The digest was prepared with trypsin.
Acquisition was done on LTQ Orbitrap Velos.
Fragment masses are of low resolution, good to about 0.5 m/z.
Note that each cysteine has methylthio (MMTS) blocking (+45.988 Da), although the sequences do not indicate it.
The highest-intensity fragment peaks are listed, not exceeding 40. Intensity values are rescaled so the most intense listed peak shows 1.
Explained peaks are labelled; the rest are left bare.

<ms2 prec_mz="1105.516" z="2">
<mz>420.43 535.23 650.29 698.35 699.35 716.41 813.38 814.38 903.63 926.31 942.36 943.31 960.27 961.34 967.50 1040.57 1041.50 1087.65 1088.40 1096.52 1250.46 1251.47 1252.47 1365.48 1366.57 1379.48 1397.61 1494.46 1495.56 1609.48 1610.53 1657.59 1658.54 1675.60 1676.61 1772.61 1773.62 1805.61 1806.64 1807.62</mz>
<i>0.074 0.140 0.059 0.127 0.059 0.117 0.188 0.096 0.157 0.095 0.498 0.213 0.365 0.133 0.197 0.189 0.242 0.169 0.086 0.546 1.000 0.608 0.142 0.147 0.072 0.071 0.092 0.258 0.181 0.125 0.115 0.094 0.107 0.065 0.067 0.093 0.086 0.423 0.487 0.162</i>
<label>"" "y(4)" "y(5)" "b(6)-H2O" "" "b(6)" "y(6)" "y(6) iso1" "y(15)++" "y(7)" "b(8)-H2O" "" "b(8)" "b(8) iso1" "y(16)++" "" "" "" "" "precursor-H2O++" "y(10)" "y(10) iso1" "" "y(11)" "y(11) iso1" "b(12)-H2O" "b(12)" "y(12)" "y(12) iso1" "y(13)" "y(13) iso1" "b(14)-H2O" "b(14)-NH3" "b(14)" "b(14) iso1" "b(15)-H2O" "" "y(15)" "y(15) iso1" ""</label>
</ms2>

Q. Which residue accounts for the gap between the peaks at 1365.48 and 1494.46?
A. Taking the difference yields 128.98, in agreement with glutamate (E), residue mass 129.04.

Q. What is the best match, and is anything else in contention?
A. EFKPVDEDPINIYDDSWK [99%]

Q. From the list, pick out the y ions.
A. y4, y5, y6, y7, y10, y11, y12, y13, y15 and y16.